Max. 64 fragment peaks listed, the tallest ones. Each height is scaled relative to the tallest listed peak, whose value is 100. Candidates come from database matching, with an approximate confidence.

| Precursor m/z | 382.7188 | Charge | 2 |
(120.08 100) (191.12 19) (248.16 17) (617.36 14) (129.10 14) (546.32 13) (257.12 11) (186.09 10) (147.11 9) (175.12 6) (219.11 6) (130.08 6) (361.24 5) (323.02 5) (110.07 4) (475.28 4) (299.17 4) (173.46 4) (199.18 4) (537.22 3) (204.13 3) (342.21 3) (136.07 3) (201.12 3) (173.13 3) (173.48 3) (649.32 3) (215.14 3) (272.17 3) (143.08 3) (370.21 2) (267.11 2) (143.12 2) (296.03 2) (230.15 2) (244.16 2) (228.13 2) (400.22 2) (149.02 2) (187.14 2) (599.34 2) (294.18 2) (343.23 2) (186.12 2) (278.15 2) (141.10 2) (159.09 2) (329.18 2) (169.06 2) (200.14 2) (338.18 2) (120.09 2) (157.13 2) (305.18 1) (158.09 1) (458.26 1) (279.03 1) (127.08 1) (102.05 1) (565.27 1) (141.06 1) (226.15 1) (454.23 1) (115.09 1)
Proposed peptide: FAANLTK, near certain
Modifications: none
Formula: C35H57N9O10
Calculated monoisotopic mass: 763.4228 Da
Precursor mass error: +0.3 ppm
Share of listed intensity explained: 75%
Backbone bonds with an ion: 6 of 6
Neutral mass: 763.423 Da
Order not fixed by the main ion series: none
Peak assignments: internal AA-CO 115.09 | immonium F 120.08 | y1-H2O 129.10 | y1-NH3 130.08 | internal AA 143.08 | y1 147.11 | internal AN-CO 158.09 | internal AN 186.09 | internal LT-CO 187.14 | a2 191.12 | internal NL-CO 200.14 | internal LT 215.14 | b2 219.11 | internal NL 228.13 | y2-H2O 230.15 | y2 248.16 | internal AAN 257.12 | internal ANL 299.17 | internal NLT 329.18 | y3-H2O 343.23 | y3 361.24 | internal AANL 370.21 | internal ANLT 400.22 | y4-NH3 458.26 | y4 475.28 | y5 546.32 | y6-H2O 599.34 | y6 617.36

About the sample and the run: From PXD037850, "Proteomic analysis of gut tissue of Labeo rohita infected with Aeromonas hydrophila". Biological source: Labeo rohita. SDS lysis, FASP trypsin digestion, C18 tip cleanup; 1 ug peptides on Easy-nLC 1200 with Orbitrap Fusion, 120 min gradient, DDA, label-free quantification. Experimental condition: material: intestine tissue; treatment: vehicle (PBS injection); time: 48 hours post infection. Peptides were generated by digestion with trypsin. Spectra were acquired by HCD fragmentation; the instrument was Orbitrap Fusion.